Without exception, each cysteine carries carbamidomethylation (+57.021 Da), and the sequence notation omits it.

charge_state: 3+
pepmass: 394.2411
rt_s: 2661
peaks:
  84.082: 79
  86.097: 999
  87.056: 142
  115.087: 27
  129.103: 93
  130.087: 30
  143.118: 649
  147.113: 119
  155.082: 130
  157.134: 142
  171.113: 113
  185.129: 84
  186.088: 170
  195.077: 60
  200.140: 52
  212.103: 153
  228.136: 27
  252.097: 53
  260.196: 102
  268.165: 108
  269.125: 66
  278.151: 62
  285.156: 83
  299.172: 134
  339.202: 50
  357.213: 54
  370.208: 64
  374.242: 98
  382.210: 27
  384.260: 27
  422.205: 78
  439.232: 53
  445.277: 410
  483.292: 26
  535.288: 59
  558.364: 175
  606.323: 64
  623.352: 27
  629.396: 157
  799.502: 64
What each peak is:
84.082  Imm-K-NH3
86.097  Imm-L/I
87.056  Imm-N
129.103  y(1)-H2O
130.087  y(1)-NH3
143.118  a(2)
147.113  y(1)
155.082  internal PG
157.134  internal LA-CO
171.113  b(2)
185.129  internal LA
186.088  internal AN
200.140  internal LN-CO
212.103  internal NP
228.136  internal LN
260.196  y(2)
268.165  internal PGL
269.125  internal NPG
285.156  b(3)
299.172  internal IAN
339.202  internal PGLA
357.213  y(3)-NH3
370.208  internal AIAN
374.242  y(3)
382.210  b(4)
422.205  b(5)-NH3
439.232  b(5)
445.277  y(4)
535.288  b(6)-NH3
558.364  y(5)
606.323  b(7)-NH3
623.352  b(7)
629.396  y(6)
799.502  y(8)
Likeliest peptide: GLNPGLAIANIK
Reliability: 0.99
Modifications: none
Chemical formula: C53H93N15O15
Theoretical neutral mass: 1179.6976 Da
Bonds covered: 10 of 11
Source protein: Succinate dehydrogenase [ubiquinone] iron-sulfur subunit, mitochondrial (SMACR_00236, A0A8S9A4C7)
Position in protein: 266-277
Organism: Sordaria macrospora
Order not shown by the fragments: G1-L2

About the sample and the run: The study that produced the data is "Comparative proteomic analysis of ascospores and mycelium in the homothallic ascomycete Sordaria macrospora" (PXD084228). The sample was prepared from Sordaria macrospora. Experimental condition: genotype: wild type; medium: SWG medium. Peptides were generated by digestion with trypsin. Acquired on Q Exactive HF with HCD.